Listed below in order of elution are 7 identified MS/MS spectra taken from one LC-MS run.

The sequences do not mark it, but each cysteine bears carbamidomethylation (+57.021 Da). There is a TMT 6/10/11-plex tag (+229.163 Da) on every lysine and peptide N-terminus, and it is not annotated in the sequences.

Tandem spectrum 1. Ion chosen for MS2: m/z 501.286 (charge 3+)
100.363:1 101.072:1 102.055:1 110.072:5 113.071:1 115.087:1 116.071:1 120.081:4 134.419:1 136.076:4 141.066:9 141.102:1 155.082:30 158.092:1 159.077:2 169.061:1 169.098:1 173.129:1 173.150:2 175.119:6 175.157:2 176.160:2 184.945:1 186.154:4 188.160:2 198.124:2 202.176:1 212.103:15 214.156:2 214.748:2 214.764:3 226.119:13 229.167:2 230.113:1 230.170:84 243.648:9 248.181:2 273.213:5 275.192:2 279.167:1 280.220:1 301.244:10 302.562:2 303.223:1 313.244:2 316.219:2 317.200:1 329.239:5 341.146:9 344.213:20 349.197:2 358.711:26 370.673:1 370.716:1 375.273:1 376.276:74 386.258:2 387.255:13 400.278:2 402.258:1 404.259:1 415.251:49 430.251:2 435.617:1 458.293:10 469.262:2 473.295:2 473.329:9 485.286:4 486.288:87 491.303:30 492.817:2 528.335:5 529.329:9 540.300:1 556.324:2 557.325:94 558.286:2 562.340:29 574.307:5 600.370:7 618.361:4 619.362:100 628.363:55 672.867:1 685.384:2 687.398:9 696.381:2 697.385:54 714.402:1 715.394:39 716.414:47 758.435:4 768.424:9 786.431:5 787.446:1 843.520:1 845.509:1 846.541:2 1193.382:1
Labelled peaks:
ion	m/z
y1+ +K	376.276
y2+ +D	491.303
y3+ +A	562.340
y4+ +G	619.362
y5+ +P	716.414
y5++	358.711
y6+ +A	787.446
b1+ +N	344.213
b2+ +A	415.251
b3+ +A	486.288
b4+ +A	557.325
b5+ +A	628.363
b6+ +S	715.394
b7+ +A	786.431
y2-H2O+	473.295
b3-NH3+	469.262
b4-NH3+	540.300
b6-H2O+	697.385
b7-H2O+	768.424
a1+	316.219
a2+	387.255
a3+	458.293
a4+	529.329
a5+	600.370
a6+	687.398
a7+	758.435
internal AS-H2O	141.066
internal AP-CO	141.102
internal PG	155.082
internal AS	159.077
internal AP	169.098
internal AAS-H2O	212.103
internal APG	226.119
internal AAS	230.113
internal PGAD	341.146
whole tag	230.170
Putative peptide: NAAAASAPGADK, near certain, 99%

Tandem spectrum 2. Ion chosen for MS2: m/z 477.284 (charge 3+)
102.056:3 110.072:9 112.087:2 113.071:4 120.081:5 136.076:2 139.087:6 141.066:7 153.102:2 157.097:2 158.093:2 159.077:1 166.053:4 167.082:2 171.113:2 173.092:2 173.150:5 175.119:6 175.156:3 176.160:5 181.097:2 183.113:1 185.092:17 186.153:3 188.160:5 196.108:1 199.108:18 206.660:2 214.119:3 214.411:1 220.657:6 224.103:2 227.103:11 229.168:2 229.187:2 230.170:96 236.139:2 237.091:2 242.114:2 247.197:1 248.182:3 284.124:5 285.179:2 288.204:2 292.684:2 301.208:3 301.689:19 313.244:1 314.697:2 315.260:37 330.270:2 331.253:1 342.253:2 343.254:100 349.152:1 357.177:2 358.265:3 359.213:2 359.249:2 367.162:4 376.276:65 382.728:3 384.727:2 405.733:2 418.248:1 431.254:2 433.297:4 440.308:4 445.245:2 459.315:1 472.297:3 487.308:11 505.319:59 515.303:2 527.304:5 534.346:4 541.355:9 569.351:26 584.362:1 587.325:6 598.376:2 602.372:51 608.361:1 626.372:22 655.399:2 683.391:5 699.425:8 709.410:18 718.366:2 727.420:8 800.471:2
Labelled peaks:
ion	m/z
y1+ +K	376.276
y2+ +E	505.319
y3+ +P	602.372
y3++	301.689
b1+ +L	343.254
b2+ +P	440.308
b3+ +E	569.351
b4+ +G	626.372
b5+ +T	727.420
y1-H2O+	358.265
y1-NH3+	359.249
y2-H2O+	487.308
y3-H2O+	584.362
y3-H2O++	292.684
b4-H2O+	608.361
b5-H2O+	709.410
a1+	315.260
a3+	541.355
a4+	598.376
a5+	699.425
internal GT-H2O	141.066
internal GT	159.077
internal TP-CO	171.113
internal TP-H2O	181.097
internal TP	199.108
internal PE	227.103
internal PEG	284.124
internal GTTP	357.177
immonium E	102.056
whole tag	230.170
Putative peptide: LPEGTTPEK, near certain, 99%

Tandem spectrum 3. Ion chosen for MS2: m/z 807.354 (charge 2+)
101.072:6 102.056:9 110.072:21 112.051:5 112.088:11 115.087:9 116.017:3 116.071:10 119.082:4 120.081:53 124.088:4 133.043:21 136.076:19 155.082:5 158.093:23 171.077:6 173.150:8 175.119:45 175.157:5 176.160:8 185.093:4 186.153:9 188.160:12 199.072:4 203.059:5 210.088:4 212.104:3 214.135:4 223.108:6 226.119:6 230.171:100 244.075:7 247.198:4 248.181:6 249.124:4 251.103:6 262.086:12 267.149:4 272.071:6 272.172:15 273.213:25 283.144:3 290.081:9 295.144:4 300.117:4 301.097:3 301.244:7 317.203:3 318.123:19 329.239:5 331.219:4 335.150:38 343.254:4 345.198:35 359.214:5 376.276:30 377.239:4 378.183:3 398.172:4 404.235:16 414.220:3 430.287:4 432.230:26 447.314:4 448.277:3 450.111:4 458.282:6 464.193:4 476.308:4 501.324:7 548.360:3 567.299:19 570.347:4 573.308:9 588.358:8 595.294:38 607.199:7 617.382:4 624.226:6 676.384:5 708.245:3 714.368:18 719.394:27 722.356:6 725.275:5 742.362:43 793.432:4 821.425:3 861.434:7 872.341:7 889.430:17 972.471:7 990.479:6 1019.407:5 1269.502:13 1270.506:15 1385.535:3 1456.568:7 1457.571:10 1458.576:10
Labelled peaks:
ion	m/z
y1+ +R	175.119
y2+ +C	335.150
y3+ +E	464.193
y4+ +C	624.226
y5+ +T	725.275
y6+ +F	872.341
y7+ +F	1019.407
y9+ +SY	1269.502
b1+ +D	345.198
b2+ +S	432.230
b3+ +Y	595.294
b4+ +F	742.362
b5+ +F	889.430
b6+ +T	990.479
y1-NH3+	158.093
y2-NH3+	318.123
y4-NH3+	607.199
y5-NH3+	708.245
b2-H2O+	414.220
b6-H2O+	972.471
a1+	317.203
a2+	404.235
a3+	567.299
a4+	714.368
a5+	861.434
internal SY-CO	223.108
internal TC-H2O	244.075
internal FT	249.124
internal SY	251.103
internal TC	262.086
internal FF-CO	267.149
internal CE-H2O	272.071
internal CE	290.081
internal FF	295.144
internal SYF	398.172
internal CEC	450.111
immonium E	102.056
immonium R-NH3	112.088
immonium F	120.081
immonium C(cam)	133.043
immonium Y	136.076
whole tag	230.171
y9+ isotope	1270.506
Putative peptide: DSYFFTCECR, near certain, 99%

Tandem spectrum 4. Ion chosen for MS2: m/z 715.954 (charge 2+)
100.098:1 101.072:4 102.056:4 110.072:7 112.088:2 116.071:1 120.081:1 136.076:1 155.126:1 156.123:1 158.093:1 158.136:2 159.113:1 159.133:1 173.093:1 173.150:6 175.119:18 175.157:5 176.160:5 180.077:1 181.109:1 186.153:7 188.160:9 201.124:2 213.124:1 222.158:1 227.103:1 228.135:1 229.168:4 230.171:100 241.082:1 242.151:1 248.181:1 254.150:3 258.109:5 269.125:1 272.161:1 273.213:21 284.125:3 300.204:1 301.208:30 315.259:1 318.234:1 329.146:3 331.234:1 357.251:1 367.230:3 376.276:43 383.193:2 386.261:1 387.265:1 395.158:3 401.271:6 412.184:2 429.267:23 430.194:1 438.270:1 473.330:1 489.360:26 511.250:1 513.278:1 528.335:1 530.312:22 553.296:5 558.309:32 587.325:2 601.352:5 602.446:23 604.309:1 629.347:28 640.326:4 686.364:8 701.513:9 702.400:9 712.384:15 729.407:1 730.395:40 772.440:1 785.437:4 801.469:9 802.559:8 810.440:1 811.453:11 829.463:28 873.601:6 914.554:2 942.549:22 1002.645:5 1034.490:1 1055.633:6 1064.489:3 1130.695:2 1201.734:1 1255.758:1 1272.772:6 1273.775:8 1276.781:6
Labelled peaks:
ion	m/z
y1+ +K	376.276
y2+ +L	489.360
y3+ +L	602.446
y4+ +V	701.513
y5+ +T	802.559
y6+ +A	873.601
y7+ +E	1002.645
y8+ +Q	1130.695
b1+ +A	301.208
b2+ +Q	429.267
b3+ +E	558.309
b4+ +A	629.347
b5+ +T	730.395
b6+ +V	829.463
b7+ +L	942.549
b8+ +L	1055.633
b5-H2O+	712.384
b6-H2O+	811.453
a1+	273.213
a2+	401.271
a3+	530.312
a4+	601.352
a5+	702.400
a6+	801.469
a7+	914.554
internal AT	173.093
internal TV	201.124
internal ATV-H2O	254.150
internal QE	258.109
internal ATV	272.161
internal QEA	329.146
internal QEAT	430.194
immonium Q	101.072
immonium E	102.056
whole tag	230.171
Putative peptide: AQEATVLLK, near certain, 99%

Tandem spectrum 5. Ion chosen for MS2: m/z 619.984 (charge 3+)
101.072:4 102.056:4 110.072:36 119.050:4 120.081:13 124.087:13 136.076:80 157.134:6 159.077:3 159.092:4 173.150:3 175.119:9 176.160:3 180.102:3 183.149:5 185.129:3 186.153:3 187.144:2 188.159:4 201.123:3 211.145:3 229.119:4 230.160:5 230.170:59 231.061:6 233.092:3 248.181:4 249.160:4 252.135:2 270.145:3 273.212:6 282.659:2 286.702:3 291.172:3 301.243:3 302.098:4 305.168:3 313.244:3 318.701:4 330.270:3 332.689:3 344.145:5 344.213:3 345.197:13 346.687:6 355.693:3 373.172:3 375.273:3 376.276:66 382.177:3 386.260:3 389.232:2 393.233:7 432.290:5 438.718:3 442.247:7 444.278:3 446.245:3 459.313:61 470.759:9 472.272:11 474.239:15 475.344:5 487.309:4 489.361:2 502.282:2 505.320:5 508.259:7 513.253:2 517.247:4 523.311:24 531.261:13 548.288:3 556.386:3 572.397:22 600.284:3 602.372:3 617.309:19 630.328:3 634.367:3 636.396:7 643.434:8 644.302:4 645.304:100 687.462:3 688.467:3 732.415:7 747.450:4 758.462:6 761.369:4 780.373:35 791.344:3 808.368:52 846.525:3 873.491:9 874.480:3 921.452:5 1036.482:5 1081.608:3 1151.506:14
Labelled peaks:
ion	m/z
y1+ +K	376.276
y2+ +M(+15.99)	523.311
y3+ +L	636.396
y3++	318.701
b1+ +D	345.197
b2+ +E	474.239
b3+ +G	531.261
b4+ +N	645.304
b5+ +Y	808.368
b6+ +L	921.452
b7+ +D	1036.482
b8+ +D	1151.506
y2-CH4SO+	459.313
y3-CH4SO+	572.397
y3-CH4SO++	286.702
y4-CH4SO+	643.434
y5-CH4SO+	758.462
y6-CH4SO+	873.491
b3-H2O+	513.253
b5-NH3+	791.344
a2+	446.245
a4+	617.309
a5+	780.373
internal AL-CO	157.134
internal AL	185.129
internal LD-CO	201.123
internal LD	229.119
internal DD	231.061
internal DDA	302.098
internal LDD	344.145
immonium E	102.056
immonium Y	136.076
whole tag	230.170
Putative peptide: DEGNYLDDALM(+15.99)K, near certain, 99%

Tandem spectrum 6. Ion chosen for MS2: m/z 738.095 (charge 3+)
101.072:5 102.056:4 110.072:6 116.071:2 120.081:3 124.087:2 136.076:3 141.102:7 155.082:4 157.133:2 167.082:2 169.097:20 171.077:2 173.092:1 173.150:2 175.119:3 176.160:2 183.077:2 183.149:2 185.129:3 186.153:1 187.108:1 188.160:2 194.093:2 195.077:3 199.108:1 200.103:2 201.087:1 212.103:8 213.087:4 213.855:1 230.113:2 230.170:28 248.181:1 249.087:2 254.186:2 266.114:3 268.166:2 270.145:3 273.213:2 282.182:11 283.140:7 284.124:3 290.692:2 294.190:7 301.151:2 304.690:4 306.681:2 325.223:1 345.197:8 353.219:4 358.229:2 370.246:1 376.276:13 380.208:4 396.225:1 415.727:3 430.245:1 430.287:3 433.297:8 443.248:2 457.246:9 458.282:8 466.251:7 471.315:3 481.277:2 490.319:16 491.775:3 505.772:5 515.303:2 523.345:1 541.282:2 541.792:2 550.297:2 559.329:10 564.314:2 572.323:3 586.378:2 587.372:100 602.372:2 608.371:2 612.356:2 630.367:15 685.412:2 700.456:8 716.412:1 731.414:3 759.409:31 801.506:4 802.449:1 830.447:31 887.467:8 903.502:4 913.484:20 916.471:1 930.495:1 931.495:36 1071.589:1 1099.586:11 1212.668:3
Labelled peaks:
ion	m/z
y1+ +K	376.276
y2+ +G	433.297
y3+ +G	490.319
y4+ +P	587.372
y4++	294.190
y5+ +L	700.456
y6+ +T	801.506
b1+ +D	345.197
b2+ +I	458.282
b3+ +T	559.329
b4+ +A	630.367
b5+ +E	759.409
b6+ +A	830.447
b7+ +T	931.495
b9+ +PA	1099.586
b10+ +L	1212.668
b4-H2O+	612.356
b7-H2O+	913.484
a2+	430.287
a4+	602.372
a5+	731.414
a6+	802.449
a7+	903.502
a9+	1071.589
internal PA-CO	141.102
internal PG	155.082
internal AL-CO	157.133
internal PA	169.097
internal TA	173.092
internal AE-H2O	183.077
internal AL	185.129
internal TP	199.108
internal AQ	200.103
internal AE	201.087
internal PGG	212.103
internal QT	230.113
internal LPG	268.166
internal ATP	270.145
internal PAL	282.182
internal AQT-H2O	283.140
internal AQT	301.151
internal PALA	353.219
internal PALAQ	481.277
immonium Q	101.072
immonium E	102.056
whole tag	230.170
Putative peptide: DITAEATPALAQTLPGGK, near certain, 99%

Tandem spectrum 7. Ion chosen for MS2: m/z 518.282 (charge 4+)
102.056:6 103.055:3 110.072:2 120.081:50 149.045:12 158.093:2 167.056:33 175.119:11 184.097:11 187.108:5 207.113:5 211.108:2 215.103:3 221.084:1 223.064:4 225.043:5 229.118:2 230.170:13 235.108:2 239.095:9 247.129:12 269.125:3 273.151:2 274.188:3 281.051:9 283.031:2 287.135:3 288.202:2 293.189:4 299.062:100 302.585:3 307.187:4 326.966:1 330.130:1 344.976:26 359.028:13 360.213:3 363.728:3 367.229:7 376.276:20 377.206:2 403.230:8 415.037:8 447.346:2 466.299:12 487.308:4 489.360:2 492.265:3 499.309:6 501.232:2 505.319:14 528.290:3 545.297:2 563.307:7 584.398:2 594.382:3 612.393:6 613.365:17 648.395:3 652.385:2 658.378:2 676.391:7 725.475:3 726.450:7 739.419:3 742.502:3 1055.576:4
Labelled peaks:
ion	m/z
y1+ +K	376.276
y2+ +E	505.319
y3+ +F	652.385
y4+ +S	739.419
b1+ +H	367.229
b2+ +V	466.299
b3+ +F	613.365
b3++	307.187
b4+ +I	726.450
b4++	363.728
b7+ +VDD	1055.576
b7++	528.290
y2-H2O+	487.308
internal VDD	330.130
immonium E	102.056
immonium H	110.072
immonium F	120.081
whole tag	230.170
Putative peptide: HVFIVDDFESFEK, near certain, 99%

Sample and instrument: Material from Mus musculus was analysed. Recorded for this sample: material: skeletal muscle. Protease for the digest: trypsin. Instrument used: Q Exactive HF.